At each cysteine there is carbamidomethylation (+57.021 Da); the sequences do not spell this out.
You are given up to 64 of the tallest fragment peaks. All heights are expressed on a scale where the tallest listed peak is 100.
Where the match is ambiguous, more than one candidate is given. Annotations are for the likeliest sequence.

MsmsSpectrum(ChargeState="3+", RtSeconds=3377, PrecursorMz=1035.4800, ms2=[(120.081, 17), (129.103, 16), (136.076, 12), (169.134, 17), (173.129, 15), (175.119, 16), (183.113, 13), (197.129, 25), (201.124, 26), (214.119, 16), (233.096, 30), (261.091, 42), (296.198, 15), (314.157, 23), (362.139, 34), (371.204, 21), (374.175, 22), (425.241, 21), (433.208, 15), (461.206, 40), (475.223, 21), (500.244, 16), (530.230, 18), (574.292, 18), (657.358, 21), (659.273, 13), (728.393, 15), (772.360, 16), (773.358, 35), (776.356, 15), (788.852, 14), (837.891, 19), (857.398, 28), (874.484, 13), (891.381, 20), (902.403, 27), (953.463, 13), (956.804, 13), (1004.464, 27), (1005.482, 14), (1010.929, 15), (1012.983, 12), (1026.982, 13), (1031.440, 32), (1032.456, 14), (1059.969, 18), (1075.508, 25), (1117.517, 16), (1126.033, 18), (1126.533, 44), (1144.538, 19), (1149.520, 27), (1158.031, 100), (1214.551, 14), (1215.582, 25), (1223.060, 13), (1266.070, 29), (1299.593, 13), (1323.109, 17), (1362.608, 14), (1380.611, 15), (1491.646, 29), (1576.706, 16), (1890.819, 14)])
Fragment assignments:
* 371.204 = y3 +HSK
* 500.244 = y4 +E
* 773.358 = y6 +SW
* 902.403 = y7 +E
* 1031.440 = y8 +E
* 1144.538 = y9 +L
* 1362.608 = y11 +M[+15.9949]A
* 1491.646 = y12 +E
* 1890.819 = y16
* 1059.969 = y18++ +VE
* 1158.031 = y20++ +PV
* 1266.070 = y22++ +SE
* 201.124 = b2 +VT
* 461.206 = b4 +ME
* 574.292 = b5 +L
* 129.103 = y1-H2O
* 1126.033 = y20-CH4SO++
* 1149.520 = y20-NH3++
* 183.113 = b2-H2O
* 314.157 = b3-H2O
* 772.360 = b7-H2O
* 173.129 = a2
* 169.134 = int. PV-CO
* 197.129 = int. PV
* 233.096 = int. TM
* 261.091 = int. ME
* 296.198 = int. PVV
* 362.139 = int. TME
* 374.175 = int. MEL
* 425.241 = int. EPVV
* 475.223 = int. TMEL
* 1126.533 = y20-CH4SO++ isotope
Possible identities:
#1 VTMELSEPVVENGEVEM[+15.9949]ALEESWEHSK 99%
PTMs: oxidation on M17; Chemical formula: C132H206N32O50S2; Share of listed intensity explained: 61%; Protein's organism: Homo sapiens; Precursor neutral mass: 3103.418 Da; Stretches of unproven order: V1-T2, M3-E4, S6-E7, P8-V9, V10-E11, N12-V15, M17-A18, S22-W23, H25-K27

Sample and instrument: Species of origin: Homo sapiens. These are HCD spectra.